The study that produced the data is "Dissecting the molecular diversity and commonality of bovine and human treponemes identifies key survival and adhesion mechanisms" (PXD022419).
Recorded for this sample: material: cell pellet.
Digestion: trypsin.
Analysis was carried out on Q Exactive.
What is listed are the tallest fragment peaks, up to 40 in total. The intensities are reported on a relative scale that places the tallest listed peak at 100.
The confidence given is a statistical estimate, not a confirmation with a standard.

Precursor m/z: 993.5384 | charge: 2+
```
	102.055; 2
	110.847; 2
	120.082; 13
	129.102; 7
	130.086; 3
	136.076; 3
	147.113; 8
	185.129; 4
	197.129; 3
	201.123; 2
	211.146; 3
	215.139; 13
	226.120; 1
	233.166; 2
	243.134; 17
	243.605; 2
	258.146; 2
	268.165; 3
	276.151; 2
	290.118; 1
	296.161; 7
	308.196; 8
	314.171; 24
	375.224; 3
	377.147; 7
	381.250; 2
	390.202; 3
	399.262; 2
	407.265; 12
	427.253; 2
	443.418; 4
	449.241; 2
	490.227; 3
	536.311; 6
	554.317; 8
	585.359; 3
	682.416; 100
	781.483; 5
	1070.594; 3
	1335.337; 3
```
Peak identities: 102.055 a1, 120.082 Imm-F, 129.102 y1-H2O, 130.086 y1-NH3, 147.113 y1, 185.129 internal LA, 197.129 internal VP, 201.123 internal IS, 211.146 internal PI, 215.139 a2, 243.134 b2, 258.146 y2-H2O, 276.151 y2, 290.118 internal SAM, 296.161 b3-H2O, 308.196 internal PPI, 314.171 b3, 375.224 y3, 377.147 internal FGGD, 399.262 a4, 407.265 internal VPPI, 427.253 b4, 536.311 internal PPIVE, 585.359 y5, 682.416 y6, 781.483 y7, 1070.594 y10
Proposed sequence: ELALFGGDISAMVPPIVEK
Conf.: 0.99
Mods: none
Molecular formula: C91H148N20O27S
Explained intensity: 87%
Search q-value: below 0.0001
From protein: Phosphopantetheine adenylyltransferase (coaD, A0A0B7GTR9)